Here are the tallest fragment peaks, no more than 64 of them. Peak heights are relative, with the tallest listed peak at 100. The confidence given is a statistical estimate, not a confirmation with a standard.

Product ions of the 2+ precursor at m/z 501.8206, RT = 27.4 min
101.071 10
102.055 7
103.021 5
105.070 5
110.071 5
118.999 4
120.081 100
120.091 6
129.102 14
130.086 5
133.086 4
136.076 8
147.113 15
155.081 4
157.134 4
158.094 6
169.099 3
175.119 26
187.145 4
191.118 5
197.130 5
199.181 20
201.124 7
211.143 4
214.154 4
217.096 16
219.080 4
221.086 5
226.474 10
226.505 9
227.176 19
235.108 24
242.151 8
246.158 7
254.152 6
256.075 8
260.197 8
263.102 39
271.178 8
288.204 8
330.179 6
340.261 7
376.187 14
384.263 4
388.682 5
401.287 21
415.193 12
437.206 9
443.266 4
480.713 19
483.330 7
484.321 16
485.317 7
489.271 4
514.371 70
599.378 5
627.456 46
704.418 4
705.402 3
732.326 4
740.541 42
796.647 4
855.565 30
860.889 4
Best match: FDLIILLR
ID confidence: 0.99
Modifications: none
Calculated monoisotopic mass: 1001.6274 Da
Precursor mass error: -0.7 ppm
Share of listed intensity explained: 61%
Source protein: Topoisomerase 1-associated factor 1 (TOF1, P53840)
Neutral mass: 1001.627 Da
Ions assigned: {"F immonium": 120.081, "y4": 514.371, "y5": 627.456, "y6": 740.541, "b2": 263.102, "y7": 855.565, "y1": 175.119, "a2": 235.108, "y3": 401.287, "LI-CO internal": 199.181, "LI internal": 227.176, "b3": 376.187, "y2-NH3": 271.178, "y2": 288.204, "LII internal": 340.261, "y1-NH3": 158.094, "y3-NH3": 384.263, "b4": 489.271}

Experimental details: Sampled organism(s): Saccharomyces cerevisiae. The study asks which proteins partner with the F-box protein Dia2 of the SCF-Dia2 ubiquitin ligase in budding yeast, and which partners depend on the Dia2 TPR domain. Protein A-tagged Dia2 or Dia2∆TPR was immunoprecipitated from S-phase cell extracts. Controls were TAP tag alone and TAP-tagged Sld5 of the CMG helicase. Conditions of this sample: strain: W303 background; material: cell extract immunoprecipitate; time: mid S-phase; extract: IgG immunoprecipitation, gel lane cut into 40 slices. The peptides come from proteins digested with trypsin. Data were collected on Orbitrap Exploris 480.